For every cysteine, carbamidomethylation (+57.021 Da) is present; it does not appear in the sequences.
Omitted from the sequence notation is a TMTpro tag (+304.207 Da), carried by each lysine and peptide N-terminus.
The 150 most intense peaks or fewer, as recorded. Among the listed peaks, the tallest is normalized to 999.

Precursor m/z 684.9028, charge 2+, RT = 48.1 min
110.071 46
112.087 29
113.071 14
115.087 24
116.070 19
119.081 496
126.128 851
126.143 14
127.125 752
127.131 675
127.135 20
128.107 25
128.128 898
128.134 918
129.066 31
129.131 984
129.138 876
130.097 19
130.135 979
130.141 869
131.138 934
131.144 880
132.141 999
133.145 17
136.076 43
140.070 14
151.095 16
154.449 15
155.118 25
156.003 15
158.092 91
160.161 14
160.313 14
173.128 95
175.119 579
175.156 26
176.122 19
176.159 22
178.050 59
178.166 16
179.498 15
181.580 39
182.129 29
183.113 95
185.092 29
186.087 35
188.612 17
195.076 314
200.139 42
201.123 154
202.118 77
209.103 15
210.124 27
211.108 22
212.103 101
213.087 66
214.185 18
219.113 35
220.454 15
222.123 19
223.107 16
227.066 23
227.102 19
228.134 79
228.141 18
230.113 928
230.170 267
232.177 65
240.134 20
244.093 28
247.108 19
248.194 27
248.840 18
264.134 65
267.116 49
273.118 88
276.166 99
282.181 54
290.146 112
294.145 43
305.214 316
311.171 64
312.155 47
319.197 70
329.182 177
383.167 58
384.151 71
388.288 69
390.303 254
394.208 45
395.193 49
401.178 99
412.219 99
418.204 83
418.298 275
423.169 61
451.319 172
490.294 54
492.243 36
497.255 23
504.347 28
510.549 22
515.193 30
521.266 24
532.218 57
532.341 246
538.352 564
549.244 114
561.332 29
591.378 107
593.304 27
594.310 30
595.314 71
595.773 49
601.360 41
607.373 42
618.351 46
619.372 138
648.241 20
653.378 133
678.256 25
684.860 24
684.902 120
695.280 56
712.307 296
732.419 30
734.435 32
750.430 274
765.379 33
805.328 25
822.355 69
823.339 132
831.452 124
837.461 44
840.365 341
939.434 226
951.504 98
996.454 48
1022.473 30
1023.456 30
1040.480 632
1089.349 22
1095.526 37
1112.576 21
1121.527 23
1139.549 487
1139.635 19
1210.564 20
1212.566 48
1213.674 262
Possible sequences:
1) INSPN[Deamidated]SK, near certain
Calculated mass: 1367.7906 Da
Cleavages seen: 6 of 6
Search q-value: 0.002
Source protein: Trifunctional enzyme subunit alpha, mitochondrial (Hadha, Q8BMS1)
Species: Mus musculus
Order not fixed by the main ion series: none
Fragment assignments: 126.13 [reporter ion]; 127.13 [reporter ion]; 127.13 [reporter ion]; 127.14 [reporter ion]; 128.13 [reporter ion]; 128.13 [reporter ion]; 129.13 [reporter ion]; 129.14 [reporter ion]; 130.14 [reporter ion]; 130.14 [reporter ion]; 131.14 [reporter ion]; 131.14 [reporter ion]; 132.14 [reporter ion]; 133.15 [reporter ion]; 305.21 [whole tag]; 390.30 [a1]; 418.30 [b1]; 451.32 [y1]; 504.35 [a2]; 532.34 [b2]; 538.35 [y2]; 591.38 [a3]; 601.36 [b3-H2O]; 619.37 [b3]; 653.38 [y3]; 684.90 [parent++]; 732.42 [y4-H2O]; 750.43 [y4]; 831.45 [b5]; 837.46 [y5]; 951.50 [y6]

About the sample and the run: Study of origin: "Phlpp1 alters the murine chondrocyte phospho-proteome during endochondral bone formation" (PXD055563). The sample comes from Mus musculus. The sample: material: chondrocytes; extract: total protein (unenriched); fraction: 06. Digested with trypsin. Instrument = Orbitrap Fusion Lumos.